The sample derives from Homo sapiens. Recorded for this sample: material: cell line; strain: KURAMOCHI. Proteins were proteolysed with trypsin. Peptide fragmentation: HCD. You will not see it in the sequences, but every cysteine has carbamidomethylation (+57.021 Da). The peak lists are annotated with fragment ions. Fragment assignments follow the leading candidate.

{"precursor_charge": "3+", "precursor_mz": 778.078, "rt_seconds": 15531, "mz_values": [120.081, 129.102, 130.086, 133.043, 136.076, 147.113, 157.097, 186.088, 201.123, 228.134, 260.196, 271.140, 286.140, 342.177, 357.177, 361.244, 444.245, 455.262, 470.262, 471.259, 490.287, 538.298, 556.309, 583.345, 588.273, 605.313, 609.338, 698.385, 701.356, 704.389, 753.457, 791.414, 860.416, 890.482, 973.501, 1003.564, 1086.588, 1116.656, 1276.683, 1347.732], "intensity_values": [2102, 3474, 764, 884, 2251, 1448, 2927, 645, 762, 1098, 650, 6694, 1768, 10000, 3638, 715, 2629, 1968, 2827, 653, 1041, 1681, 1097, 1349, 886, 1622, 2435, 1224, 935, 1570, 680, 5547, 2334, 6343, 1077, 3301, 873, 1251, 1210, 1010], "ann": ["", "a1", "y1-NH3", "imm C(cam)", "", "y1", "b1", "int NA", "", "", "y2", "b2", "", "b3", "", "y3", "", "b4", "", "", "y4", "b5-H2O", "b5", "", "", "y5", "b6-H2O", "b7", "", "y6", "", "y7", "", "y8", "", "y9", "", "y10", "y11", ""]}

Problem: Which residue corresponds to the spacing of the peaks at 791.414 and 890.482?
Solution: The step is 99.068; valine (V) has residue mass 99.068 and matches it.

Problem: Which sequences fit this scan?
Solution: (+43.01)-INALTAASEAACLIVSVDETIK
Confidence: 99%